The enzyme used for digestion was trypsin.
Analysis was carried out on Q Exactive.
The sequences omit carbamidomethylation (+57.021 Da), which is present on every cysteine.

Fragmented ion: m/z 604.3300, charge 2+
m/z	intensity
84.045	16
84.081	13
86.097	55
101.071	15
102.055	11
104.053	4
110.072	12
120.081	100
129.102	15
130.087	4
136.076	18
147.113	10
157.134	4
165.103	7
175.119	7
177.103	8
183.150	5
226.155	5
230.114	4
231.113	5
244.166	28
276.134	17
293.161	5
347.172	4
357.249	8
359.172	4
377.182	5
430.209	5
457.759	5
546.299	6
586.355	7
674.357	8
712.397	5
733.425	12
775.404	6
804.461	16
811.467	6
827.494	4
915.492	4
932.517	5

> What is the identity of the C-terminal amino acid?
The residue is lysine (K).

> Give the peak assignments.
Q-17 immonium (84.05), K-17 immonium (84.08), L/I immonium (86.10), a2 (101.07), F immonium (120.08), y1-18 (129.10), y1-17 (130.09), y1 (147.11), y2-18 (226.16), internal TQ (230.11), y2 (244.17), b3 (276.13), internal FQA (347.17), y3 (357.25), internal FTQ-18 (359.17), internal FTQ (377.18), y8-18^2+ (457.76), y5 (586.36), y6 (733.43), y7 (804.46), y8-17 (915.49), y8 (932.52)

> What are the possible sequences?
AGFQAFTQLPK (99%)
Probably mixed in: KNIAGEVVLITGAGSGIGR [z=3] - y1 (175.12), y6 (546.30), y8 (674.36), b7 (712.40), y9 (775.40), b8 (811.47)